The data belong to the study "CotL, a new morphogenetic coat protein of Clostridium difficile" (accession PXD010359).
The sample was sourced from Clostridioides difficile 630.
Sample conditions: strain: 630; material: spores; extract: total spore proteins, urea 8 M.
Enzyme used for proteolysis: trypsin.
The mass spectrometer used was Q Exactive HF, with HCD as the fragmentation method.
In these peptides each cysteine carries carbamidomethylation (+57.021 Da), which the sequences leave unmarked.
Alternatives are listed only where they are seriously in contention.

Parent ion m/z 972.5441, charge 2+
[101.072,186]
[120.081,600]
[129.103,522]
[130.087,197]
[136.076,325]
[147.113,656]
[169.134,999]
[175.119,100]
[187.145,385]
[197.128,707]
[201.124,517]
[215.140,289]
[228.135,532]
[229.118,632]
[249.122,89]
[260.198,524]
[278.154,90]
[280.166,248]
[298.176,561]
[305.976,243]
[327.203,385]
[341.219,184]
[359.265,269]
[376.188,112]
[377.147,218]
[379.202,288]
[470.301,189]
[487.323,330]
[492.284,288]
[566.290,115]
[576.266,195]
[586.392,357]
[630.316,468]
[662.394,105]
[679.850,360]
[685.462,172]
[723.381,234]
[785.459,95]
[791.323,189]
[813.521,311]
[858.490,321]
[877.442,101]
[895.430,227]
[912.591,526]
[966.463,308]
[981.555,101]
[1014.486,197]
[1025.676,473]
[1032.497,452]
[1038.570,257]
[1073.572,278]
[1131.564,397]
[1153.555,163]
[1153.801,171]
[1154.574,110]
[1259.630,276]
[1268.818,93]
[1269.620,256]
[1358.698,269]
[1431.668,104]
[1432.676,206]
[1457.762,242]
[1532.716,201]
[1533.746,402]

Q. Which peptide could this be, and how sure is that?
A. VEFNDADKLVQVVQVIK 99%

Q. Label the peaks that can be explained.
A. 147.113 y1; 260.198 y2; 359.265 y3; 487.323 y4; 586.392 y5; 685.462 y6; 813.521 y7; 912.591 y8; 1025.676 y9; 858.490 y15^2+; 229.118 b2; 376.188 b3; 791.323 b7; 1032.497 b9; 1131.564 b10; 566.290 b10^2+; 1259.630 b11; 630.316 b11^2+; 1358.698 b12; 679.850 b12^2+; 1457.762 b13; 129.103 y1-H2O; 130.087 y1-NH3; 470.301 y4-NH3; 1014.486 b9-H2O; 201.124 a2; 228.135 int(VQ); 327.203 int(VQV); 341.219 int(LVQ); 377.147 int(FND); 101.072 immonium Q; 120.081 immonium F
Probably mixed in: TLPVTYDDGTFAGIITMK [z=2] - 215.140 b2; 278.154 y2; 379.202 y3; 492.284 y4; 662.394 y6; 1038.570 y10